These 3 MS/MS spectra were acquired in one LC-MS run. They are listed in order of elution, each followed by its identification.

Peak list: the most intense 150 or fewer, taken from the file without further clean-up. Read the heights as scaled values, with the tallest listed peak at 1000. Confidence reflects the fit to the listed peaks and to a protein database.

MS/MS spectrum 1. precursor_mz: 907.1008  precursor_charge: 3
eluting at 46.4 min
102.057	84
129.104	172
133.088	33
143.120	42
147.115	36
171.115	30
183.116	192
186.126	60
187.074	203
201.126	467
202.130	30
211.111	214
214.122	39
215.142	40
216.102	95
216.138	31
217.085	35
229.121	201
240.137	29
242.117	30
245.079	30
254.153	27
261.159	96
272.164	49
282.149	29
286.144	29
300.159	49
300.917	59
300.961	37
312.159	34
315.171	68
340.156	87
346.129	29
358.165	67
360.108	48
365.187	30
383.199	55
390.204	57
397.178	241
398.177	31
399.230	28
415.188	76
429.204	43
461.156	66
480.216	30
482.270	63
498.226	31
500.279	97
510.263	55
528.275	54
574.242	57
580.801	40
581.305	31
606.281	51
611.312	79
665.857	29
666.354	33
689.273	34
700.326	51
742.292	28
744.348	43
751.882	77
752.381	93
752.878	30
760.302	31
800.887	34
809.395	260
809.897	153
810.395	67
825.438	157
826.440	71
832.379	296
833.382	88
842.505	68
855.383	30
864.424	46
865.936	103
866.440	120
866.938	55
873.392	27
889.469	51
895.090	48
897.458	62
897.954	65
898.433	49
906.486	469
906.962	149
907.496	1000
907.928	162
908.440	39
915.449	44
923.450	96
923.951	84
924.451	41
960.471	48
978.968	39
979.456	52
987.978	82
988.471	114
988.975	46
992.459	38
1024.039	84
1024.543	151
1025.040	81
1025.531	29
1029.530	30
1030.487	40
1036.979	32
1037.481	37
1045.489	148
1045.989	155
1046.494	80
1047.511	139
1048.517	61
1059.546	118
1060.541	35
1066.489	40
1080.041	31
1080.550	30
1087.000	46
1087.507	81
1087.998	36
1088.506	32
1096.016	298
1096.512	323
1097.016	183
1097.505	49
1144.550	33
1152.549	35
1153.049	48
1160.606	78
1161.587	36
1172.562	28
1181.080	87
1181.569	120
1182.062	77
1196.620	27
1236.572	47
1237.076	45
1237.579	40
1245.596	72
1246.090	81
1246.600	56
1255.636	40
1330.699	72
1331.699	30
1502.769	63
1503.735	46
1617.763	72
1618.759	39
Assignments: 261.159 y2; 390.204 y3; 606.281 y5; 832.379 y7; 960.471 y8; 1047.511 y9; 1160.606 y10; 580.801 y10 2+; 1330.699 y12; 665.857 y12 2+; 1502.769 y14; 751.882 y14 2+; 1617.763 y15; 809.395 y15 2+; 865.936 y16 2+; 923.450 y17 2+; 987.978 y18 2+; 1045.489 y19 2+; 1096.016 y20 2+; 1152.549 y21 2+; 1181.080 y22 2+; 1245.596 y23 2+; 229.121 b2; 358.165 b3; 415.188 b4; 528.275 b5; 744.348 b7; 873.392 b8; 1030.487 y9-NH3; 800.887 y15-NH3 2+; 978.968 y18-H2O 2+; 979.456 y18-NH3 2+; 1036.979 y19-NH3 2+; 1087.000 y20-H2O 2+; 1087.507 y20-NH3 2+; 1172.562 y22-NH3 2+; 1236.572 y23-H2O 2+; 211.111 b2-H2O; 340.156 b3-H2O; 397.178 b4-H2O; 510.263 b5-H2O; 611.312 b6-H2O; 855.383 b8-H2O; 102.057 a1; 201.126 a2; 500.279 a5; 143.120 int GL-CO; 171.115 int GL; 187.074 int EG; 215.142 int LT; 216.138 int SK; 217.085 int TD; 245.079 int DE; 254.153 int GLT-H2O; 272.164 int GLT; 282.149 int EGL-H2O; 286.144 int VEG; 300.159 int EGL; 346.129 int TDE; 360.108 int DED; 399.230 int VEGL; 461.156 int TDED; 700.326 int PESEEK; 202.130 a2 M+1; 398.177 b4-H2O M+1; 581.305 y10 2+ M+1; 666.354 y12 2+ M+1; 752.381 y14 2+ M+1; 752.878 y14 2+ M+2; 809.897 y15 2+ M+1; 810.395 y15 2+ M+2; 833.382 y7 M+1; 866.440 y16 2+ M+1; 866.938 y16 2+ M+2; 923.951 y17 2+ M+1; 924.451 y17 2+ M+2; 988.471 y18 2+ M+1; 988.975 y18 2+ M+2; 1037.481 y19-NH3 2+ M+1; 1045.989 y19 2+ M+1; 1046.494 y19 2+ M+2; 1048.517 y9 M+1; 1096.512 y20 2+ M+1; 1097.016 y20 2+ M+2; 1153.049 y21 2+ M+1; 1237.076 y23-H2O 2+ M+1; 1237.579 y23-H2O 2+ M+2; 1246.090 y23 2+ M+1; 1246.600 y23 2+ M+2; 1331.699 y12 M+1; 1618.759 y15 M+1
Best match: EVEGLTDEDIN[+0.9840]GDGIISKPESEEKN picked at isotope +1
Match probability: 0.90
Chemical formula: C112H180N28O50
Monoisotopic mass: 2717.2403 Da
Share of listed intensity explained: 60%
Cleavages seen: 18 of 24
Residues whose order the peaks leave open: E1-V2, G12-D13, G14-I15, P19-E20, S21-E22, K24-N25

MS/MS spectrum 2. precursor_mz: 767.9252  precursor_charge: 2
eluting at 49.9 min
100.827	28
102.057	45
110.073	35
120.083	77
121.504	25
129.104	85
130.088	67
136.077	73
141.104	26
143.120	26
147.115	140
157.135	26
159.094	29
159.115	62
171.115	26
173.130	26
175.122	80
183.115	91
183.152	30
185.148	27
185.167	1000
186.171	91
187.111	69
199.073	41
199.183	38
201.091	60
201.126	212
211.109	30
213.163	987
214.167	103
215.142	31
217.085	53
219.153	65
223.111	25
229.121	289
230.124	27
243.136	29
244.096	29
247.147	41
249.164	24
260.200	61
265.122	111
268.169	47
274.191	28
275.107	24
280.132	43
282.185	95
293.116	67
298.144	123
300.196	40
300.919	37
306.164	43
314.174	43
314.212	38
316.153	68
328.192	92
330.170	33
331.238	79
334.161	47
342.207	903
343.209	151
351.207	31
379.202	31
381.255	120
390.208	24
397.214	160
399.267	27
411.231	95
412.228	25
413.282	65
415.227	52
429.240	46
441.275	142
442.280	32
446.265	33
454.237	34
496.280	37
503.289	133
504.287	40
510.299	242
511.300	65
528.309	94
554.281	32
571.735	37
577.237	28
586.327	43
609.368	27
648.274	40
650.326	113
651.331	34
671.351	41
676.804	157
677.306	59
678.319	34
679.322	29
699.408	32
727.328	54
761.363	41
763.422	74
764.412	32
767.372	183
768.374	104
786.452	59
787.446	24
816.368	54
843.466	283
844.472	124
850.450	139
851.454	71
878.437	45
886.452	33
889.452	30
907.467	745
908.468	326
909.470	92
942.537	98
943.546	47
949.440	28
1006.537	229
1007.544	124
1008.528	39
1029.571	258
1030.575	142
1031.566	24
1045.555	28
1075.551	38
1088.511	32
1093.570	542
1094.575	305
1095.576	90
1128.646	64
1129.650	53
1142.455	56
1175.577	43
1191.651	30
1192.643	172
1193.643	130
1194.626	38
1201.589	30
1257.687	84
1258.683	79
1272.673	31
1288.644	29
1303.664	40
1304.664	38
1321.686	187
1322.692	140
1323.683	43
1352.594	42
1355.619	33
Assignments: 147.115 y1; 260.200 y2; 331.238 y3; 446.265 y4; 503.289 y5; 650.326 y6; 850.450 y8; 907.467 y9; 454.237 y9 2+; 1006.537 y10; 1093.570 y11; 1192.643 y12; 1321.686 y13; 213.163 b2; 342.207 b3; 441.275 b4; 528.309 b5; 129.104 y1-H2O; 130.088 y1-NH3; 429.240 y4-NH3; 586.327 y6-CH4SO; 699.408 y7-CH4SO; 843.466 y9-CH4SO; 889.452 y9-H2O; 942.537 y10-CH4SO; 1029.571 y11-CH4SO; 1075.551 y11-H2O; 1128.646 y12-CH4SO; 1257.687 y13-CH4SO; 1303.664 y13-H2O; 510.299 b5-H2O; 609.368 b6-H2O; 185.167 a2; 314.212 a3; 413.282 a4; 159.115 int VS-CO; 173.130 int SL-CO; 183.115 int SL-H2O; 187.111 int VS; 201.126 int SL; 211.109 int VE-H2O; 229.121 int VE; 244.096 int GDA; 298.144 int EVS-H2O; 316.153 int EVS; 328.192 int VEV; 415.227 int VEVS; 102.057 E immonium; 186.171 a2 M+1; 214.167 b2 M+1; 230.124 int VE M+1; 343.209 b3 M+1; 442.280 b4 M+1; 511.300 b5-H2O M+1; 651.331 y6 M+1; 844.472 y9-CH4SO M+1; 851.454 y8 M+1; 908.468 y9 M+1; 909.470 y9 M+2; 943.546 y10-CH4SO M+1; 1007.544 y10 M+1; 1030.575 y11-CH4SO M+1; 1094.575 y11 M+1; 1095.576 y11 M+2; 1129.650 y12-CH4SO M+1; 1193.643 y12 M+1; 1258.683 y13-CH4SO M+1; 1304.664 y13-H2O M+1; 1322.692 y13 M+1
Best match: IVEVSVGSLM[+15.9949]GDAIK picked at isotope +1
Match probability: 0.99
Chemical formula: C66H116N16O23S
Monoisotopic mass: 1532.8120 Da
Share of listed intensity explained: 74%
Cleavages seen: 12 of 14
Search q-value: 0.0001
Species: Carnobacterium divergens
Residues whose order the peaks leave open: I1-V2, S8-L9

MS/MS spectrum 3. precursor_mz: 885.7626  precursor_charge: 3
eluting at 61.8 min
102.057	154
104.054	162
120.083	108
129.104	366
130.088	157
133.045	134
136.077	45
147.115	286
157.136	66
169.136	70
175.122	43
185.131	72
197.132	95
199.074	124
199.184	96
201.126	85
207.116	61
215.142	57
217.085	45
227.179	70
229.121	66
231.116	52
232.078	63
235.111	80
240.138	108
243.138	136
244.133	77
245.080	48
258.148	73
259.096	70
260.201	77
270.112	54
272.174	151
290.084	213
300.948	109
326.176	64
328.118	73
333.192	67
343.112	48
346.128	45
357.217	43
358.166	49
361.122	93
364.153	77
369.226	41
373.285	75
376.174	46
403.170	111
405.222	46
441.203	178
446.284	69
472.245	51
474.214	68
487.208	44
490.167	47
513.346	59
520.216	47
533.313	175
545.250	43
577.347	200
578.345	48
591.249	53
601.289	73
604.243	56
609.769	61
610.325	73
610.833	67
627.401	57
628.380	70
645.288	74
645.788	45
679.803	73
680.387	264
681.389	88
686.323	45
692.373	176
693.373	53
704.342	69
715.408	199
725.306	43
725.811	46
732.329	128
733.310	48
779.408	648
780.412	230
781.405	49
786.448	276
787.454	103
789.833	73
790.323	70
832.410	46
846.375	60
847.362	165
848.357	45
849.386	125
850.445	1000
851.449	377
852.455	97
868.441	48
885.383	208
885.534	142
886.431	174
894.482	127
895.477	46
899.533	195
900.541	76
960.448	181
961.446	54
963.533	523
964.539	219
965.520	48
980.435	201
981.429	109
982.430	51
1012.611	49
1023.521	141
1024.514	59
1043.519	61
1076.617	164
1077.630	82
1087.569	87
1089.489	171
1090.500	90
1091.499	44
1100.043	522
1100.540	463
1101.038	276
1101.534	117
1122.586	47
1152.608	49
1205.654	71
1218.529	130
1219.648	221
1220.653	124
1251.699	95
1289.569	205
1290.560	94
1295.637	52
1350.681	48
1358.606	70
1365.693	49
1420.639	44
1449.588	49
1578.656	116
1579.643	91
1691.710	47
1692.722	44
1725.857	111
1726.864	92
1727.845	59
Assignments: 147.115 y1; 260.201 y2; 373.285 y3; 577.347 y5; 692.373 y6; 779.408 y7; 850.445 y8; 963.533 y9; 1076.617 y10; 1205.654 y11; 1365.693 y12; 244.133 b2; 357.217 b3; 472.245 b4; 601.289 b5; 732.329 b6; 847.362 b7; 960.448 b8; 1089.489 b9; 545.250 b9 2+; 1218.529 b10; 609.769 b10 2+; 1289.569 b11; 645.288 b11 2+; 1449.588 b12; 725.306 b12 2+; 1578.656 b13; 789.833 b13 2+; 846.375 b14 2+; 129.104 y1-H2O; 130.088 y1-NH3; 513.346 y5-CH4SO; 715.408 y7-CH4SO; 786.448 y8-CH4SO; 899.533 y9-CH4SO; 1012.611 y10-CH4SO; 704.342 a6; 157.136 int LA-CO; 185.131 int LA; 199.184 int LL-CO; 201.126 int LD-CO; 215.142 int LE-CO; 217.085 int DE-CO; 227.179 int LL; 229.121 int LD; 232.078 int AC[+57.0215]; 243.138 int LE; 245.080 int DE; 259.096 int EE; 290.084 int C[+57.0215]E; 343.112 int EAC[+57.0215]-H2O; 358.166 int LDE; 361.122 int EAC[+57.0215]; 403.170 int C[+57.0215]EL; 487.208 int DLEE; 490.167 int EEAC[+57.0215]; 102.057 E immonium; 104.054 M immonium; 133.045 C(cam) immonium; 578.345 y5 M+1; 645.788 b11 2+ M+1; 693.373 y6 M+1; 725.811 b12 2+ M+1; 780.412 y7 M+1; 787.454 y8-CH4SO M+1; 851.449 y8 M+1; 852.455 y8 M+2; 900.541 y9-CH4SO M+1; 961.446 b8 M+1; 964.539 y9 M+1; 1077.630 y10 M+1; 1090.500 b9 M+1; 1091.499 b9 M+2
Best match: DKLDEMDLEEAC[+57.0215]ELLASDGM[+15.9949]LIK picked at isotope +1
Match probability: 0.99
Chemical formula: C110H184N26O43S3
Monoisotopic mass: 2653.2173 Da
Share of listed intensity explained: 57%
Cleavages seen: 20 of 22
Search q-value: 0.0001
Residues whose order the peaks leave open: D1-K2, G19-M20

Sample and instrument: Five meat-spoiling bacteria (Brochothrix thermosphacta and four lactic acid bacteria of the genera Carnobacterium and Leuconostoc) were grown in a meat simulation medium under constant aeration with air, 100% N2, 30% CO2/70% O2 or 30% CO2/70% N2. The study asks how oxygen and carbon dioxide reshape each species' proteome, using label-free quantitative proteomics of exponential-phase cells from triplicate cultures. Experimental condition: material: bacterial cells; medium: meat simulation medium; time: exponential growth phase. Digestion of the proteins employed trypsin. Instrument used: Q Exactive HF-X. Fragmentation used: HCD.